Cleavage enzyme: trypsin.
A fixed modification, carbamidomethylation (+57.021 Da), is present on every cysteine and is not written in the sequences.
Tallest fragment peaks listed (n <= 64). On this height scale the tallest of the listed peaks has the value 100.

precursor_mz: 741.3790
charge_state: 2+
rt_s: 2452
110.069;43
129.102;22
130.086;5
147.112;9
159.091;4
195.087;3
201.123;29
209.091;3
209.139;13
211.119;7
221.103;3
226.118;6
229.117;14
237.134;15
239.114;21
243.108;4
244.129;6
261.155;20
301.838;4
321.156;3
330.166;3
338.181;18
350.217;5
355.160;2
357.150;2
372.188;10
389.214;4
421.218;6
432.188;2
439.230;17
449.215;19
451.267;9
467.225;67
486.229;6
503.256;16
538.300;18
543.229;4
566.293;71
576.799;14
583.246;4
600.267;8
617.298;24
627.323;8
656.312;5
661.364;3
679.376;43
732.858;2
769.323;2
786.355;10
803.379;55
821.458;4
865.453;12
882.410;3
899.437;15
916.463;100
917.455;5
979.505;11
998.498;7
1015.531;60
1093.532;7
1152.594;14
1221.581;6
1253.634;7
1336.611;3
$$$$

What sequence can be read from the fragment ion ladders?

Precursor (2+) at m/z 741.3790: neutral mass 1480.743 Da.

The y ladder begins at 19.018 (water plus a proton) and is read from the C-terminus:
y1 147.112: +128.094 = K
y2 261.155: +114.043 = N
y3 389.214: +128.059 = Q
y4 503.256: +114.042 = N
y5 617.298: +114.042 = N
y6 803.379: +186.081 = W
y7 916.463: +113.084 = L/I
y8 1015.531: +99.068 = V
y9 1152.594: +137.063 = H
y10 1253.634: +101.040 = T
Between the last y ion and the whole peptide (MH+): 228.12 = possibly D + L/I, or E + V (order not shown)

For the b series, read from the N-terminus and start from a proton (1.007):
b2 229.117: +228.110 = possibly D + L/I, or E + V, or M + P (order not shown)
b3 330.166: +101.049 = T
b4 467.225: +137.059 = H
b5 566.293: +99.068 = V
b6 679.376: +113.083 = L/I
b7 865.453: +186.077 = W
b8 979.505: +114.052 = N
b9 1093.532: +114.027 = N
How far from the last b ion to MH+ minus water? 370.21 = a gap, not read here

Reading, N- to C-terminus: (228.110 Da)THVLWNNQNK (unresolved stretches are given as masses). I and L are not distinguished.

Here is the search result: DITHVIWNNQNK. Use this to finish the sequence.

228.110: DI, 228.111 by calculation
Its calculated mass is 1480.742 Da, and the precursor gives 1480.743.

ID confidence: very strong, 99%
Fragment assignments: [(129.102, "y1-H2O"), (130.086, "y1-NH3"), (147.112, "y1"), (159.091, "immonium W"), (201.123, "a2"), (209.139, "internal HV-CO"), (211.119, "internal TH-CO"), (221.103, "internal TH-H2O"), (229.117, "b2"), (237.134, "internal HV"), (239.114, "internal TH"), (243.108, "internal NQ"), (244.129, "y2-NH3"), (261.155, "y2"), (330.166, "b3"), (338.181, "internal THV"), (350.217, "internal HVI"), (357.150, "internal NNQ"), (372.188, "y3-NH3"), (389.214, "y3"), (439.230, "a4"), (449.215, "b4-H2O"), (451.267, "internal ITHV"), (467.225, "b4"), (486.229, "y4-NH3"), (503.256, "y4"), (538.300, "a5"), (543.229, "internal WNNQ"), (566.293, "b5"), (576.799, "y9++"), (617.298, "y5"), (627.323, "y10++"), (661.364, "b6-H2O"), (679.376, "b6"), (732.858, "precursor-NH3++"), (786.355, "y6-NH3"), (803.379, "y6"), (865.453, "b7"), (899.437, "y7-NH3"), (916.463, "y7"), (979.505, "b8"), (998.498, "y8-NH3"), (1015.531, "y8"), (1093.532, "b9"), (1152.594, "y9"), (1253.634, "y10")]